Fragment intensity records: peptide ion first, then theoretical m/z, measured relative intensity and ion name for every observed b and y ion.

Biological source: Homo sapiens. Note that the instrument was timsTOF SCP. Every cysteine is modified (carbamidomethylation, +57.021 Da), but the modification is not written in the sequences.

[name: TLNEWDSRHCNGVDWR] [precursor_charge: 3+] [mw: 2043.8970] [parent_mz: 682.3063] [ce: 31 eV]
mz	I	Ion
215.139	72	b2
329.182	65	b3
361.198	100	y2
458.225	86	b4
476.225	47	y3
632.315	20	y5
643.794	82	y10++
644.304	55	b5
746.358	62	y6
794.347	42	y12++
858.868	51	y13++
906.389	30	y7
915.890	63	y14++
END

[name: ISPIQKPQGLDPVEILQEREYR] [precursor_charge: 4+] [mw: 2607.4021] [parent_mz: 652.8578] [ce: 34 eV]
mz	I	Ion
338.182	37	y2
411.260	66	b4
467.225	13	y3
475.277	40	b9++
497.259	32	y7++
553.801	53	y8++
618.323	63	y9++
623.326	47	y4
667.857	16	y10++
687.393	83	b13++
716.383	100	y11++
752.369	6	y5
773.897	15	y12++
830.439	42	y13++
858.949	46	y14++
922.979	31	y15++
949.547	32	b9
971.505	33	y16++
1071.599	20	b19++
1106.595	25	y8
1431.759	25	y11
END

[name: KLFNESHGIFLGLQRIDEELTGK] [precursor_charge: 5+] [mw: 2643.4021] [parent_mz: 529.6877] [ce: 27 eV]
mz	I	Ion
305.182	79	y3
418.266	37	y4
428.719	80	b7++
457.230	76	b8++
513.772	63	b9++
547.309	100	y5
587.306	76	b10++
594.815	46	y10++
643.848	80	b11++
651.357	90	y11++
676.351	43	y6
679.867	49	y12++
1026.537	36	b9
END

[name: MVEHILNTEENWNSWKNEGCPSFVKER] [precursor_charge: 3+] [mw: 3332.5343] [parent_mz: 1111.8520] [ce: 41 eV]
mz	I	Ion
432.257	35	y3
497.218	27	b4
531.325	100	y4
610.302	45	b5
723.386	61	b6
765.425	26	y6
837.429	60	b7
1079.530	29	y9
END

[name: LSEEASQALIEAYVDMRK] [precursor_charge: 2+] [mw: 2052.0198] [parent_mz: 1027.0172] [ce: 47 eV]
mz	I	Ion
303.214	54	y2
330.166	9	b3
434.254	100	y3
459.209	62	b4
530.246	42	b5
549.281	23	y4
617.278	20	b6
648.350	96	y5
745.336	66	b7
811.413	23	y6
816.373	47	b8
882.450	40	y7
929.457	58	b9
1011.493	64	y8
1042.542	9	b10
1124.577	11	y9
1237.661	10	y10
END

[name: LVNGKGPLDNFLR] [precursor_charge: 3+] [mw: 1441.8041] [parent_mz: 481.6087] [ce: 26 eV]
mz	I	Ion
288.203	56	y2
435.271	60	y3
437.743	95	y7++
466.253	73	y8++
530.301	54	y9++
549.314	55	y4
558.812	100	y10++
569.341	78	b6
615.833	22	y11++
664.341	44	y5
665.367	98	y12++
777.425	76	y6
874.478	39	y7
931.500	59	y8
END

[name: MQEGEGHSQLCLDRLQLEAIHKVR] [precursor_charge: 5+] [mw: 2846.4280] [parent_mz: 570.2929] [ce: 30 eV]
mz	I	Ion
260.106	33	b2
270.174	60	y4++
274.187	53	y2
385.150	29	b7++
389.149	62	b3
402.282	100	y3
446.170	6	b4
539.341	64	y4
575.213	13	b5
603.870	18	y10++
652.425	32	y5
723.462	34	y6
743.308	25	b13++
795.976	66	y13++
821.359	13	b14++
852.505	36	y7
875.991	18	y14++
965.589	15	y8
996.562	22	y16++
END